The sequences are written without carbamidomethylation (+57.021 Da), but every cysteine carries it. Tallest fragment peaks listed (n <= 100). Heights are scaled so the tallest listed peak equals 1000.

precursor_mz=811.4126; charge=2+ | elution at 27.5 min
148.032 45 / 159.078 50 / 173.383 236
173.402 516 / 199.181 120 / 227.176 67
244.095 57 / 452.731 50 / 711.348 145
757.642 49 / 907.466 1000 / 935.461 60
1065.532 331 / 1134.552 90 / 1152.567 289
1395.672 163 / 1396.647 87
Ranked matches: {"LLDQSGTPVSSSQFR": "strong"}
Formula: C69H112N20O25; Monoisotopic mass: 1620.8107 Da; Matched intensity: 69%; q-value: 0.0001; Organism: Ferrimicrobium acidiphilum; Observed mass: 1620.811 Da; Order not fixed by the main ion series: D3-Q4, G6-T7, P8-V9, S10-R15
Fragment matches:
159.078: int(GT)
199.181: a2
227.176: b2
244.095: int(DQ)
711.348: y6
907.466: y8
1065.532: y10
1134.552: y11-H2O
1152.567: y11
1395.672: y13

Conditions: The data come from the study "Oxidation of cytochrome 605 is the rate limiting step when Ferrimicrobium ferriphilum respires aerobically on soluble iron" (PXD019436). Sample origin: Ferrimicrobium acidiphilum DSM 19497. The sample: run type: fraction series; strain: DSM 19497; material: cells; fraction: basic reverse phase fraction 09. Digest: trypsin. These are HCD spectra acquired on Orbitrap Fusion.